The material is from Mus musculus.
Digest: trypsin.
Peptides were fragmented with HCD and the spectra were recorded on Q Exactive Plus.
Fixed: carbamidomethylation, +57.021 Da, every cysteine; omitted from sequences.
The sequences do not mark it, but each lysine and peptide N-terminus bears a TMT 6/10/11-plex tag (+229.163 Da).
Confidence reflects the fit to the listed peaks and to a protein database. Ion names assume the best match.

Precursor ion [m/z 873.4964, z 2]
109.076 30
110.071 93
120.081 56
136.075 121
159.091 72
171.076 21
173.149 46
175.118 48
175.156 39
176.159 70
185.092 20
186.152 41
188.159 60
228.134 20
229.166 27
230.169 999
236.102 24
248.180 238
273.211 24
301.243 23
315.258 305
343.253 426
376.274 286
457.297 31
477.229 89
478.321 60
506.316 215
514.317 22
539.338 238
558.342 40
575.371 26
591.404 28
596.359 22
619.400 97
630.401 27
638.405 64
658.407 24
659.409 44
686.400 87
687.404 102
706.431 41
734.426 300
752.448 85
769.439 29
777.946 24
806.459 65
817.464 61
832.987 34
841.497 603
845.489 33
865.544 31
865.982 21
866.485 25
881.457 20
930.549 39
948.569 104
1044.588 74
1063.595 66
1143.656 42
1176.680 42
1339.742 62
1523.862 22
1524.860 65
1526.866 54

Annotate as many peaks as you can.
y1 at 376.274, y2 at 539.338, y3 at 638.405, y4 at 752.448, b1 at 343.253, b2 at 506.316, b3 at 619.400, b4 at 734.426, b5 at 881.457, y6-CH4SO at 948.569, y7-CH4SO at 1063.595, y8-CH4SO at 1176.680, y9-CH4SO at 1339.742, b5-CH4SO at 817.464, b6-CH4SO at 930.549, b7-CH4SO at 1044.588, b8-CH4SO at 1143.656, a1 at 315.258, a2 at 478.321, a3 at 591.404, a4 at 706.431, precursor-CH4SO²⁺ at 841.497, immonium Y at 136.075, whole tag at 230.169

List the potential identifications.
IYLDM(+15.99)LNVYK (99%)